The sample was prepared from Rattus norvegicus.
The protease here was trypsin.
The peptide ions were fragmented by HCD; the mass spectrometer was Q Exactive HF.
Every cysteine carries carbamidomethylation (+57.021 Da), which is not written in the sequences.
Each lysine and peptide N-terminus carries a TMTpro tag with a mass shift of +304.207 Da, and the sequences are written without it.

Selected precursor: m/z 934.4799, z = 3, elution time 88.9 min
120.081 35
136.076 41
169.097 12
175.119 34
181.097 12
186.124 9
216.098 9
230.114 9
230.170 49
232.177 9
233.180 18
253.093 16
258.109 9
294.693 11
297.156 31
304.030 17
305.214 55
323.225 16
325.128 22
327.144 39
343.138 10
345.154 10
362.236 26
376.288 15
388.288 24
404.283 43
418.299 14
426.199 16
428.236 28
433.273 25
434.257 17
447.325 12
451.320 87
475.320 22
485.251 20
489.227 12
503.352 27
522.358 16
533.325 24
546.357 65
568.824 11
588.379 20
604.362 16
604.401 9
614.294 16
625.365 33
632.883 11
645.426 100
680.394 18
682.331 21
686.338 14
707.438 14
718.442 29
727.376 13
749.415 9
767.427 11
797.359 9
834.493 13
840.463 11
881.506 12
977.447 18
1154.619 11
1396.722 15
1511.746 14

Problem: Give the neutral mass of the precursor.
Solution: A neutral mass of 2800.418 Da follows from (m/z − 1.00728) × 3.

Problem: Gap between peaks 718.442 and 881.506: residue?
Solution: The gap amounts to 163.064; the matching residue is tyrosine (Y) at residue mass 163.063.

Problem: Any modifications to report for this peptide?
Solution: No, none to report.

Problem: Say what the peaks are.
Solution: y1 +R = 175.119, y3 +YF = 485.251, y4 +E = 614.294, y5 +I = 727.376, y6 +L = 840.463, y9 +SNL = 1154.619, y11 +QN = 1396.722, y12 +D = 1511.746, b1 +V = 404.283, b2 +V = 503.352, b3 +T = 604.401, b4 +N = 718.442, b5 +Y = 881.506, a1 = 376.288, imm F = 120.081, imm Y = 136.076, whole tag = 305.214

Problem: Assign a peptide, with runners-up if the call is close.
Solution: VVTNYNSAHDQNSNLLIEYFR
Confidence: 99%